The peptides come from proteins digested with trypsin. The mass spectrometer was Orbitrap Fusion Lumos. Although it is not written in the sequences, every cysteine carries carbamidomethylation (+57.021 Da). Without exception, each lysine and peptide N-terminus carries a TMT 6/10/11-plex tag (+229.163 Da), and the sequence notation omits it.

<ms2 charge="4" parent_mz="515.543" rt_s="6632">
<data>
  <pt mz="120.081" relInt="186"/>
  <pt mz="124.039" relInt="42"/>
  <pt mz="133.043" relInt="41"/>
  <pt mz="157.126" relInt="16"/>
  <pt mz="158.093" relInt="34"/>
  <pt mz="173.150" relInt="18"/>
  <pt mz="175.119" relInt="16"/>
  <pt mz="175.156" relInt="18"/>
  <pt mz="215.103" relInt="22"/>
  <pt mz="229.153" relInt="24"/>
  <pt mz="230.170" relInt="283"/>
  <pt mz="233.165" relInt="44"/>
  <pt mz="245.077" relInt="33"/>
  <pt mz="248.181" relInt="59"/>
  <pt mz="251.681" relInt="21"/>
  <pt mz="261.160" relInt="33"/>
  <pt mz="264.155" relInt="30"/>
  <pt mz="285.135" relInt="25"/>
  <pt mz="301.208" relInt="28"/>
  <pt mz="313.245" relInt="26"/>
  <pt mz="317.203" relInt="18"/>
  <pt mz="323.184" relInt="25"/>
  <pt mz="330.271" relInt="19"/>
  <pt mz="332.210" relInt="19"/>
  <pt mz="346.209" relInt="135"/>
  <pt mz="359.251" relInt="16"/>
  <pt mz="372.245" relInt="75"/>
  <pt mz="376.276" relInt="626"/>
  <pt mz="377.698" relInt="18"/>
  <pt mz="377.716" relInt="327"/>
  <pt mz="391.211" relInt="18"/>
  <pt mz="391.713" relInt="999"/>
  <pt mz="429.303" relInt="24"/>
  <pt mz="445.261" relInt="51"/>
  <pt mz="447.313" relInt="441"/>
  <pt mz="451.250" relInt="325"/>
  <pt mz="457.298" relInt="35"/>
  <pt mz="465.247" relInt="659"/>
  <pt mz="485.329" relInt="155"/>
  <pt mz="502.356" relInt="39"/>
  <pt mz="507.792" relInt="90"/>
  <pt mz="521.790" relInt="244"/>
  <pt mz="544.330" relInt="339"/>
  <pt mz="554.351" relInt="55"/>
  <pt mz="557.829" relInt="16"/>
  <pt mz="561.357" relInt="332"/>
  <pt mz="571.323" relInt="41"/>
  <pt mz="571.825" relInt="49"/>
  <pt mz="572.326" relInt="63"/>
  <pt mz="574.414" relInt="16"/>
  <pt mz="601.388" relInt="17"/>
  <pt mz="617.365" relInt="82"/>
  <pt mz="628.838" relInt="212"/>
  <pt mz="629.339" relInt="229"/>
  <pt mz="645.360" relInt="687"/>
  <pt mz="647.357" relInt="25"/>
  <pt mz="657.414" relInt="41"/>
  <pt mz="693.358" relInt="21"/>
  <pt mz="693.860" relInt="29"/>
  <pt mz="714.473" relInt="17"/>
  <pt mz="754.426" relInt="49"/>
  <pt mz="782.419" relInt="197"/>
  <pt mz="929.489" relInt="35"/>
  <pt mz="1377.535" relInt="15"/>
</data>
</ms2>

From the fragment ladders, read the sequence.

The precursor m/z of 515.543 at charge 4+ translates to a neutral mass of 2058.143 Da.

y ions in order from the C-terminus, measured from water plus a proton (19.018):
y1 376.276: +357.258 = K(+229.16)
y2 447.313: +71.037 = A
y3 561.357: +114.044 = N
Intact peptide (MH+) less the final y ion: 1497.79 = residues left unassigned

b ladder from the N-terminus, baseline proton = 1.007:
b1 301.208: +300.201 = A with the terminal +229.16
b2 372.245: +71.037 = A
b3 485.329: +113.084 = L/I
b4 645.360: +160.031 = C(+57.02)
b5 782.419: +137.059 = H
b6 929.489: +147.070 = F

Given the precursor mass, the b ion at 929.489 and the y ion at 561.357 break bonds that are 569.31 apart: residues left unassigned

These steps get as far as AALCHF[gap 569.31]NAK, leaving the gaps open. Leu and Ile weigh the same, so both are written L.

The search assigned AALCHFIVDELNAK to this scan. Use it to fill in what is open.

569.31 Da is IVDEL, whose residues add up to 569.306.
The peptide's calculated mass is 2058.134 Da.

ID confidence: 99%
Ions assigned:
* 120.081 = Imm-F
* 133.043 = Imm-C(cam)
* 215.103 = internal-VD
* 230.170 = whole tag
* 233.165 = internal-FI-CO
* 245.077 = internal-DE
* 261.160 = internal-FI
* 285.135 = internal-HF
* 301.208 = b(1)
* 359.251 = y(1)-NH3
* 372.245 = b(2)
* 376.276 = y(1)
* 391.713 = b(5)++
* 429.303 = y(2)-H2O
* 447.313 = y(2)
* 451.250 = y(6)-NH3++
* 465.247 = b(6)++
* 485.329 = b(3)
* 521.790 = b(7)++
* 544.330 = y(3)-NH3
* 561.357 = y(3)
* 571.323 = b(8)++
* 571.825 = b(8)++ 13C
* 572.326 = b(8)++ 13C2
* 617.365 = a(4)
* 628.838 = b(9)++
* 629.339 = b(9)++ 13C
* 645.360 = b(4)
* 657.414 = y(4)-NH3
* 693.358 = b(10)++
* 693.860 = b(10)++ 13C
* 754.426 = a(5)
* 782.419 = b(5)
* 929.489 = b(6)